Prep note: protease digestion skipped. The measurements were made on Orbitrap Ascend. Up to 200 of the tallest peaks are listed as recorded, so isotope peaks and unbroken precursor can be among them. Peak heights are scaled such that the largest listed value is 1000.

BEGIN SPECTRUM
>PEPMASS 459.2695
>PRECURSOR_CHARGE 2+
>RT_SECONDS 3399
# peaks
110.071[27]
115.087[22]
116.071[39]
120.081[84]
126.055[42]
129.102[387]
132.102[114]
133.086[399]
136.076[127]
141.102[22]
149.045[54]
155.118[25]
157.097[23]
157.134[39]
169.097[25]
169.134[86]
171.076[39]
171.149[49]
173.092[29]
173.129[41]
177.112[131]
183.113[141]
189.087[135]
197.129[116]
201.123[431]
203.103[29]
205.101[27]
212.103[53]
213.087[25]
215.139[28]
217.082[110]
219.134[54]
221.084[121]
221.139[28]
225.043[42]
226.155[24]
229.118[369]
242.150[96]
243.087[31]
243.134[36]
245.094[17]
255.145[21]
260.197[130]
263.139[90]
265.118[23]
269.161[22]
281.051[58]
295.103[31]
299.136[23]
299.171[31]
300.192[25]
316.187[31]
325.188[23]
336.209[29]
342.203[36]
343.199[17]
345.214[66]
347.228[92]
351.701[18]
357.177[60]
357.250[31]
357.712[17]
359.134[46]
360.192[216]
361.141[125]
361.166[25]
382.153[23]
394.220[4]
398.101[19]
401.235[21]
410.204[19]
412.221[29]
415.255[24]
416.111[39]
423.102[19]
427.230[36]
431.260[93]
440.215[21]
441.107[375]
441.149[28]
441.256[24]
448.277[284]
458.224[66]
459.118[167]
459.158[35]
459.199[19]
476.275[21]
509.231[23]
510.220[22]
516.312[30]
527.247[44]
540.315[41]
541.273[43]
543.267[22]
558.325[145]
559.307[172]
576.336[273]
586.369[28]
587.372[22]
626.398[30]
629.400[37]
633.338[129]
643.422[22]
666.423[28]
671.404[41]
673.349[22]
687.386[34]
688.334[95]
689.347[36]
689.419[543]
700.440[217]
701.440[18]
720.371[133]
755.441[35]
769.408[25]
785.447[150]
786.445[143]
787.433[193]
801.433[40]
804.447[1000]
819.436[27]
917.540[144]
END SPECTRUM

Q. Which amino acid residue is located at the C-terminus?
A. Leucine or isoleucine (L/I).

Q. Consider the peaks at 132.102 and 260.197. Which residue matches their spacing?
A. A gap of 128.095 fits lysine (K), residue mass 128.095.

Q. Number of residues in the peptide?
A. The peptide is 8 residues long.

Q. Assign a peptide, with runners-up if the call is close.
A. IDIQTSKL
Certainty: very strong, 99%
Also possible: n/a

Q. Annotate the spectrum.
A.
132.102	y1
171.076	internal TS-18
189.087	internal TS
201.123	a2
229.118	b2
242.150	internal IQ
260.197	y2
325.188	internal IQT-18
336.209	y6-18^2+
342.203	b3
343.199	internal IQT
345.214	y6^2+
347.228	y3
357.177	internal DIQ
448.277	y4
458.224	internal DIQT
558.325	y5-18
559.307	y5-17
576.336	y5
671.404	y6-18
689.419	y6
769.408	b7-17
804.447	y7

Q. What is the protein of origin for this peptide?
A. CDK5 regulatory subunit-associated protein 3 (CDK5RAP3, Q96JB5), residues 9 to 16.

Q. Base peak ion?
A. The identity of the m/z 804.447 peak is y7: the last 7 residues (DIQTSKL), charge 1+.

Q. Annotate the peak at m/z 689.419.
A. m/z 689.419 is labelled y6, which refers to the last 6 residues (IQTSKL), charge 1+.

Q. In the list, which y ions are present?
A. y1, y2, y3, y4, y5, y6 and y7.